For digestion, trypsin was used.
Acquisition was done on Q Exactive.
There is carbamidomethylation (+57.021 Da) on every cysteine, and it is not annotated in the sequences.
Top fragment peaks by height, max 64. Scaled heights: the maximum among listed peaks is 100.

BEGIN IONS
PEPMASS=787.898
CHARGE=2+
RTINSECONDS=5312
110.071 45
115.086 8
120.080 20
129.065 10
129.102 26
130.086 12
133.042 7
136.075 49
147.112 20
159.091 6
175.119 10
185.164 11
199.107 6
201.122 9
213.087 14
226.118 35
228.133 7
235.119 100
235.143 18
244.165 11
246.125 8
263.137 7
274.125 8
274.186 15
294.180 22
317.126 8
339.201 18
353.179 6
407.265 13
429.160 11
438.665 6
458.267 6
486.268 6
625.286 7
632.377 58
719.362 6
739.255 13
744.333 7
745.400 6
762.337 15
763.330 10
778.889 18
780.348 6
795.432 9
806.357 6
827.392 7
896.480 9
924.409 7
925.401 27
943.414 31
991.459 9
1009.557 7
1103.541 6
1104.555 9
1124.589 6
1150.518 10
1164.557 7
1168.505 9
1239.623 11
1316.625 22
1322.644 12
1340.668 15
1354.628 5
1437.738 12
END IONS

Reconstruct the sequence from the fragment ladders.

The precursor ion at m/z 787.898 carries charge 2+, so its neutral mass is 1573.781 Da.

Take water plus a proton (19.018) as the start and read the y series from the C-terminus:
y1 147.112: +128.094 = K
y2 294.180: +147.068 = F
y3 407.265: +113.085 = L/I
y5 632.377: +225.112 = maybe P + Q; order not shown
y6 795.432: +163.055 = Y
y7 896.480: +101.048 = T
y8 1009.557: +113.077 = L/I
y9 1124.589: +115.032 = D
y10 1239.623: +115.034 = D
y11 1340.668: +101.045 = T
y12 1437.738: +97.070 = P
Subtract the last y ion from the whole peptide (MH+): 137.05 = H

Take a proton (1.007) as the start and read the b series from the N-terminus:
b2 235.119: +234.112 = maybe A + Y, or F + S, or H + P; order not shown
b(n) 780.348: +545.229 = a gap of unknown composition
b(n) 943.414: +163.066 = Y

Sequence with mass gaps: HPTDDLTY[gap 225.112]LFK. Each L may be isoleucine.

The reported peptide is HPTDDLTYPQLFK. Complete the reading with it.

PQ weighs 225.111, for the gap of 225.112.
The peptide's calculated mass is 1573.778 Da.

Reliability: firm
Ion assignments:
235.119	b2
632.377	y5
136.075	imm. Y
110.071	imm. H
226.118	int PQ
943.414	b8
925.401	b8-H2O
129.102	y1-H2O
294.180	y2
147.112	y1
120.080	imm. F
339.201	int PQL
778.889	prec-H2O 2+
1340.668	y11
762.337	b7-H2O
407.265	y3
1322.644	y11-H2O
130.086	y1-NH3
1437.738	y12
1239.623	y10
429.160	int PTDD
1150.518	b10-H2O
1168.505	b10
896.480	y7
795.432	y6
1009.557	y8
486.268	int PQLF
780.348	b7
719.362	y12 2+
199.107	int PT
1124.589	y9